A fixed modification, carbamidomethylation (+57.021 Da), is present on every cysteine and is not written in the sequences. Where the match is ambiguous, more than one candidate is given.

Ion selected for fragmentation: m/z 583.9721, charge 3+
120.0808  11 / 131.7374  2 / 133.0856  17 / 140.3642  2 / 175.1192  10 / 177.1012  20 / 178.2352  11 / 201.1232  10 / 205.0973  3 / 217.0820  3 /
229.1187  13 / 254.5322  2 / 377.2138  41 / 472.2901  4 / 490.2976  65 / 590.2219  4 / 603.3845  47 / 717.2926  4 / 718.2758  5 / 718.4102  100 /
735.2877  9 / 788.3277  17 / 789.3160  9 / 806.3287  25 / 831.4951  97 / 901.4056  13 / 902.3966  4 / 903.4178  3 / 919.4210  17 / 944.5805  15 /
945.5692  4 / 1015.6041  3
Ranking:
#1 GFGTDEQAIIDILTTR | confident, 99%
Modifications: none | Chemical formula: C76H124N20O27 | Theoretical neutral mass: 1748.8945 Da | Matched intensity: 92% | Bond coverage: 9 of 15 | Observed mass: 1748.894 Da
Fragment ions: {"imm(F)": 120.0808, "y1+": 175.1192, "a2+": 177.1012, "internal ID-CO": 201.1232, "b2+": 205.0973, "internal TD": 217.0820, "internal ID": 229.1187, "y3+": 377.2138, "y4-H2O+": 472.2901, "y4+": 490.2976, "y5+": 603.3845, "b7-H2O+": 717.2926, "b7-NH3+": 718.2758, "y6+": 718.4102, "b7+": 735.2877, "b8-H2O+": 788.3277, "b8-NH3+": 789.3160, "b8+": 806.3287, "y7+": 831.4951, "b9-H2O+": 901.4056, "b9-NH3+": 902.3966, "b9+": 919.4210, "y8+": 944.5805, "y9+": 1015.6041}

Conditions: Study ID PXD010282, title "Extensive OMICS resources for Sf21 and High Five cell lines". Species listed for the study: Spodoptera frugiperda and Trichoplusia ni. Sample conditions: strain: High Five; material: cells; extract: tryptic peptides, high pH reversed-phase prefractionated; method: MaxQuant Andromeda peak list, HCD FTMS. Proteolytic enzyme: trypsin. Fragment m/z values are singly charged equivalents where a charge could be assigned, and as recorded otherwise.